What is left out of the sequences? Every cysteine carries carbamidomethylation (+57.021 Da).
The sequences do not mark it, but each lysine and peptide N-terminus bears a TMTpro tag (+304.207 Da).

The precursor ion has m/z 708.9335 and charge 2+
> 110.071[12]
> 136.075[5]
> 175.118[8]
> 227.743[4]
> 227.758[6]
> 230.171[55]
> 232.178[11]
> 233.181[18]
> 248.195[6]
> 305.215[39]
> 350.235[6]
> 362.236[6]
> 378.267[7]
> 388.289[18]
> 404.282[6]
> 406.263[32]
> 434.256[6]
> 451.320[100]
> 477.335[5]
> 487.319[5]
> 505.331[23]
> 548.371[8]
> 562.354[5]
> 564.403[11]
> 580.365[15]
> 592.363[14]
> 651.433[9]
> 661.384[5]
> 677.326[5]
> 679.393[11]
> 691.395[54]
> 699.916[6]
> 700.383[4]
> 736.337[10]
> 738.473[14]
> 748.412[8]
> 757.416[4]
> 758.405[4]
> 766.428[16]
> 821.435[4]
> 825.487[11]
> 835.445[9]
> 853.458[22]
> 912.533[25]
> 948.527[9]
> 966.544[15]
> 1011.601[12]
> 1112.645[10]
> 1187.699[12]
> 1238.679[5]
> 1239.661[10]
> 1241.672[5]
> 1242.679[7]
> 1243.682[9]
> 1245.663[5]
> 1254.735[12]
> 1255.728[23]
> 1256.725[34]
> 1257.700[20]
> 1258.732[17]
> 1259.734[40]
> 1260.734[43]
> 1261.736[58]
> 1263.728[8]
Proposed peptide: TVSSSSLK, probability 0.99
Mods: only the fixed ones
Molecular formula: C49[13C]14H111N11[15N]4O20
Calculated mass: 1415.8481 Da
Precursor mass error: +3.1 ppm
Share of listed intensity explained: 39%
Organism: Homo sapiens
Interpreted peaks:
451.320 y1
305.215 whole tag
406.263 b1
912.533 y6
505.331 b2
853.458 b6
766.428 b5
966.544 b7
592.363 b3
738.473 y4
1011.601 y7
679.393 b4
564.403 y2
651.433 y3
948.527 b7-H2O
835.445 b6-H2O
748.412 b5-H2O
378.267 a1
477.335 a2
487.319 b2-H2O
661.384 b4-H2O

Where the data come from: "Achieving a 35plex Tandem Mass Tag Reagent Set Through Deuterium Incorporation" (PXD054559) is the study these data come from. The biological source of the sample is Homo sapiens. Experimental condition: material: cells. Proteolytic enzyme: trypsin. Fragmentation was done with HCD.